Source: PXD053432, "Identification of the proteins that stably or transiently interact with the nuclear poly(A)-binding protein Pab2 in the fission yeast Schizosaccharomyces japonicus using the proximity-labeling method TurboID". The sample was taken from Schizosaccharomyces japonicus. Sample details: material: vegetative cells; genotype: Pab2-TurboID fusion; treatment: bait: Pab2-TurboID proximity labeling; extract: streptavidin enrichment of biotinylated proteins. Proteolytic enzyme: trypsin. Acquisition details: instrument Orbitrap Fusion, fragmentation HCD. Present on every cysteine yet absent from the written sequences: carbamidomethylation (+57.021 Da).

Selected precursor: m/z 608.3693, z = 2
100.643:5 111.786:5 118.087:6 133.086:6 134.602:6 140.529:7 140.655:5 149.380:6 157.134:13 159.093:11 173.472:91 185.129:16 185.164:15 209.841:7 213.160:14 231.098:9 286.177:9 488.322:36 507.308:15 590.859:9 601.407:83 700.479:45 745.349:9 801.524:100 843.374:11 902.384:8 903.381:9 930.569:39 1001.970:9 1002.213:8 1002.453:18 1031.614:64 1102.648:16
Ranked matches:
1) LATETVLTVLR	0.99
Calculated monoisotopic mass: 1214.7234 Da
Mass error: +0.5 ppm
Share of listed intensity explained: 67%
Cleavages seen: 7 of 10
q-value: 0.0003
Protein: CCT-theta (cct8, B6JVN2)
Assignments: 488.322 y4 | 601.407 y5 | 700.479 y6 | 801.524 y7 | 930.569 y8 | 1031.614 y9 | 1102.648 y10 | 185.129 b2 | 286.177 b3 | 507.308 y9-H2O++ | 157.134 a2 | 185.164 internal VL-CO | 213.160 internal VL | 231.098 internal TE